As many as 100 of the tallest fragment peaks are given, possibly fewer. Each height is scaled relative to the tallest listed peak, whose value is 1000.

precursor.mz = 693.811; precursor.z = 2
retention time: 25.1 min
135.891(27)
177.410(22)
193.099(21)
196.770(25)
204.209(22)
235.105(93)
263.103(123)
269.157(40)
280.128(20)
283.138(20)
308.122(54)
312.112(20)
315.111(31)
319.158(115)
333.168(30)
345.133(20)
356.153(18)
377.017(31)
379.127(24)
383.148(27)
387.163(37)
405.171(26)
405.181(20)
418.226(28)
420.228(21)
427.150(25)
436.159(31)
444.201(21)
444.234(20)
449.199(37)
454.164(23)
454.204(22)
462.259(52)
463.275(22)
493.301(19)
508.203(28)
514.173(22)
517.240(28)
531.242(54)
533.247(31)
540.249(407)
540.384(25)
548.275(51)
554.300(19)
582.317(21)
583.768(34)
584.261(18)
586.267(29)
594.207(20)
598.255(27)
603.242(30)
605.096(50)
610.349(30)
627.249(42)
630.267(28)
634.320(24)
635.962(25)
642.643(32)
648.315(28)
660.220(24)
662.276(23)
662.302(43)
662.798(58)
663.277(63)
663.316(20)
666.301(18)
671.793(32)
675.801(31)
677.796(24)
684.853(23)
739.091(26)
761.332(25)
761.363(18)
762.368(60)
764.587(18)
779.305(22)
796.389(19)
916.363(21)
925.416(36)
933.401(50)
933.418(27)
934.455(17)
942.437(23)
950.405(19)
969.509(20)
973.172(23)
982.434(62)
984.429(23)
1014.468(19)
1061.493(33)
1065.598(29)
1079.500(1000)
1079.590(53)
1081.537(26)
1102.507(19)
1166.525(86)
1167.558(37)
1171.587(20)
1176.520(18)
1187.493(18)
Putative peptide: [Carbamidomethyl]-YSPGYNTEVGDK, probability 0.85
Modifications: carbamidomethylation on the N-terminus; Chemical formula: C60H87N15O23; Explained intensity: 49%; Bonds covered: 8 of 11; From protein: NADH dehydrogenase [ubiquinone] 1 alpha subcomplex subunit 10, mitochondrial (NDUFA10, O95299); Protein's organism: Homo sapiens; Neutral mass: 1385.607 Da
Peaks accounted for:
  193.099 a1
  280.128 a2
  308.122 b2
  319.158 y3
  387.163 b3-H2O
  405.171 internal SPGY
  405.181 b3
  418.226 y4
  454.204 y8-H2O++
  508.203 internal YNTE
  531.242 y10-H2O++
  540.249 y10++
  583.768 y11++
  648.315 y6
  662.276 internal PGYNTE
  762.368 y7
  925.416 y8
  982.434 y9
  1061.493 y10-H2O
  1079.500 y10
  1166.525 y11

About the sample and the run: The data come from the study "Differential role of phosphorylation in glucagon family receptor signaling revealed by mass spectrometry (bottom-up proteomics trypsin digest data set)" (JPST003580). The analysed material came from Homo sapiens. Experimental condition: strain: FreeStyle 293-F; material: cells; treatment: glucagon (1-29); dose: 1 µM; time: 10 min. Protease for the digest: trypsin.